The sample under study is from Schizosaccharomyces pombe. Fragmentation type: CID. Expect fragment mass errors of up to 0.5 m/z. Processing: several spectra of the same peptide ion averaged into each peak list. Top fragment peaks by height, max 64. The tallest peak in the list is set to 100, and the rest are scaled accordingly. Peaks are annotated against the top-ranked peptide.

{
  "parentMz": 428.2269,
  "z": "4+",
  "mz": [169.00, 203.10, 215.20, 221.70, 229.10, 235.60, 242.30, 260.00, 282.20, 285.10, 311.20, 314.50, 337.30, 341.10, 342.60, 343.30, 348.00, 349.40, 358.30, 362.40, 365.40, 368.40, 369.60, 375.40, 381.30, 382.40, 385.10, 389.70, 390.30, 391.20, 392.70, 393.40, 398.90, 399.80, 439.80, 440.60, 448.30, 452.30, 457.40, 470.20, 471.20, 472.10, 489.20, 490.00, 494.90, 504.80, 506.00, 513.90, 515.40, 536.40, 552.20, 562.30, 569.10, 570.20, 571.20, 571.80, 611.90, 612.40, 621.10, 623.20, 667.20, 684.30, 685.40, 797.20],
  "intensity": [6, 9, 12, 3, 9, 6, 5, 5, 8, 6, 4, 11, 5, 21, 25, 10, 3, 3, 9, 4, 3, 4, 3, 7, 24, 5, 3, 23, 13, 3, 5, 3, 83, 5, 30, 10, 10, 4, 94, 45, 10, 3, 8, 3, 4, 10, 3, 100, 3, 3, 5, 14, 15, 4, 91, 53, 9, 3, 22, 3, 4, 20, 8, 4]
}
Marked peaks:
  229.10 b2
  381.30 y9+++
  390.30 b7-H2O++
  398.90 b7++
  439.80 b8-H2O++
  448.30 y7-H2O++
  457.40 y7++
  470.20 b4
  471.20 b4 13C
  513.90 y8++
  562.30 y9-H2O++
  571.20 y9++
  611.90 y10-H2O++
  621.10 y10++
  684.30 b6
  685.40 b6 13C
Proposed sequence: LDLQVDLVETYHHK
P(correct): 99%
Intensity explained: 62%
Species: Schizosaccharomyces pombe
Residues the ladder does not order: L1-D2, L3-Q4, V8-K14